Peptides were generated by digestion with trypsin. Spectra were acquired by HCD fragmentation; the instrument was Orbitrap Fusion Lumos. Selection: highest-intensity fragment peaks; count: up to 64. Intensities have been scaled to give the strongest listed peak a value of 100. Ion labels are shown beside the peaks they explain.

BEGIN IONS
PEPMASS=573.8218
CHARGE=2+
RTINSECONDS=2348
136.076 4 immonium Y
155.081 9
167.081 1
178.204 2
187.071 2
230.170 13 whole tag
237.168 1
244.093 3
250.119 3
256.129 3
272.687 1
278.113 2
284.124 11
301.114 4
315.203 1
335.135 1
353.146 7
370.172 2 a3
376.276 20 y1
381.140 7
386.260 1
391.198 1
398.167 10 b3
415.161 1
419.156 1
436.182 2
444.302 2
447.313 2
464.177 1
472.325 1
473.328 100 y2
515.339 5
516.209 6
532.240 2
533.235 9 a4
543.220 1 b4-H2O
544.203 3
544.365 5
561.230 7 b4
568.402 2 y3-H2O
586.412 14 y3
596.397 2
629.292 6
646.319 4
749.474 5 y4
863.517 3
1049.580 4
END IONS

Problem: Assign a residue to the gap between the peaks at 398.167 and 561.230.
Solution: Taking the difference yields 163.063, in agreement with tyrosine (Y), residue mass 163.063.

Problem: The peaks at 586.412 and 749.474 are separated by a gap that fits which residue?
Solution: Gap 163.062: tyrosine (Y), residue mass 163.063.

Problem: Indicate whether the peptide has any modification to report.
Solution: Yes, it bears a TMT 6/10/11-plex tag on K7.

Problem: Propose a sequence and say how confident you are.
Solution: YSFYLPK[TMT6plex] (0.95)

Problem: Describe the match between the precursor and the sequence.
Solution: The computed m/z is 573.8235; the error is therefore -2.9 ppm.

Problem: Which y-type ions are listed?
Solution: y1, y2, y3 and y4.

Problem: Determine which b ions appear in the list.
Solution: b3 and b4.

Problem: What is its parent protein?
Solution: A disintegrin and metalloproteinase with thrombospondin motifs 15 (Adamts15, P59384), residues 796 to 802.